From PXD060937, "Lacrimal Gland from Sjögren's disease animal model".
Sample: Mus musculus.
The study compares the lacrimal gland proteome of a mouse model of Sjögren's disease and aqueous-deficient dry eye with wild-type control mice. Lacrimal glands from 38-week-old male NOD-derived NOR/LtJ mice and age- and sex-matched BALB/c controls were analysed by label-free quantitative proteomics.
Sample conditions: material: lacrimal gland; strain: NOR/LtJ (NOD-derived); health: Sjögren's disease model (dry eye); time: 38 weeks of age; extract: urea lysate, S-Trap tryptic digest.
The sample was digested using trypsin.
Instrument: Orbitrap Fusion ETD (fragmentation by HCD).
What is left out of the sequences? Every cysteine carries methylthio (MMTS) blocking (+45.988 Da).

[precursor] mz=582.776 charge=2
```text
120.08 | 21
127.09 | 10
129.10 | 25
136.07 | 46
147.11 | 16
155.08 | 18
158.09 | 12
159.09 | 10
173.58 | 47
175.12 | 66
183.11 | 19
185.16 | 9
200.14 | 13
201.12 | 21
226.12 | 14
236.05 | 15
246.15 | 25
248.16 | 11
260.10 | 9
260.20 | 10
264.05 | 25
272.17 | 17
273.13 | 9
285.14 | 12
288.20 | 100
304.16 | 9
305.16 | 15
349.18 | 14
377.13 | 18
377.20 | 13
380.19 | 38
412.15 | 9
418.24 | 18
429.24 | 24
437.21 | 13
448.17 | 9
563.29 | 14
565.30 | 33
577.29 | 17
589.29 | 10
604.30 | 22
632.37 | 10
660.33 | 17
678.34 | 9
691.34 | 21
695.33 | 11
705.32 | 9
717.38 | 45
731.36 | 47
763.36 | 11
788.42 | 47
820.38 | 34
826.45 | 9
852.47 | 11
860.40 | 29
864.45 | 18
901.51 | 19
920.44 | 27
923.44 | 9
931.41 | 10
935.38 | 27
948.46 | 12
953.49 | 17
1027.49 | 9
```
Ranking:
1. NCLALADDRK | 99%
PTMs: only the fixed ones | Share of listed intensity explained: 20% | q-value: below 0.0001 | Organism: Mus musculus | Neutral mass: 1163.537 Da
Assignments: 788.42 y(7), 717.38 y(6), 129.10 y(1)-H2O, 264.05 b(2), 604.30 y(5), 901.51 y(8), 377.13 b(3), 418.24 y(3), 147.11 y(1), 236.05 a(2), 448.17 b(4)